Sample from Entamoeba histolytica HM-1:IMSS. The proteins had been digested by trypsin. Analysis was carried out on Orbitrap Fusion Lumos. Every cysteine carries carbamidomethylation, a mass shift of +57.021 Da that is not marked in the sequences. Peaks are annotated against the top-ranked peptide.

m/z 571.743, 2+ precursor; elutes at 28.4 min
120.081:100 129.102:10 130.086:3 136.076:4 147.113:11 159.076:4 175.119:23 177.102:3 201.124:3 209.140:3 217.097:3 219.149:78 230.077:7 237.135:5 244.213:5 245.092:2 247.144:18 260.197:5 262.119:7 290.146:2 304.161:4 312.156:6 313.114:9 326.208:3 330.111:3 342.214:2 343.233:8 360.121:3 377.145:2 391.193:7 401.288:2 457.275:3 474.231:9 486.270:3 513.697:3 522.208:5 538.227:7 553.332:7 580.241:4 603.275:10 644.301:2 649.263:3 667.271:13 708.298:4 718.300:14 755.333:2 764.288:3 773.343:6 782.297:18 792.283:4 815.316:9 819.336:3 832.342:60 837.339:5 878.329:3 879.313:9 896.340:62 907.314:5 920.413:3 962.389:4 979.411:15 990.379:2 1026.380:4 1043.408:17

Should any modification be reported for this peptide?
Yes, the peptide carries oxidation on M6.

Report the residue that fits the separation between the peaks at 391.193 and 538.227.
Peak-to-peak difference 147.034; matches methionine (M) with oxidation, residue mass 147.035.

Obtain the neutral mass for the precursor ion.
1141.471 Da, from (m/z − 1.00728) × 2.

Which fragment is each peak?
- F immonium, 120.081
- y1, 175.119
- a2, 219.149
- ND internal, 230.077
- b2, 247.144
- FN internal, 262.119
- y2, 290.146
- FND internal, 377.145
- y3, 391.193
- y4-CH4SO, 474.231
- y8-NH3^2, 513.697
- y8^2, 522.208
- y4, 538.227
- y5-CH4SO, 603.275
- y5-H2O, 649.263
- y5, 667.271
- y6-CH4SO, 718.300
- y6-H2O, 764.288
- y6, 782.297
- y7-CH4SO, 832.342
- y7-H2O, 878.329
- y7-NH3, 879.313
- y7, 896.340
- y8-CH4SO, 979.411
- y8-NH3, 1026.380
- y8, 1043.408

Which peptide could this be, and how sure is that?
VFNDEM(+15.99)TDR (0.99)

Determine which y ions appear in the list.
y1, y2, y3, y4, y5, y6, y7 and y8.

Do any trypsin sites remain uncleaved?
No missed cleavages.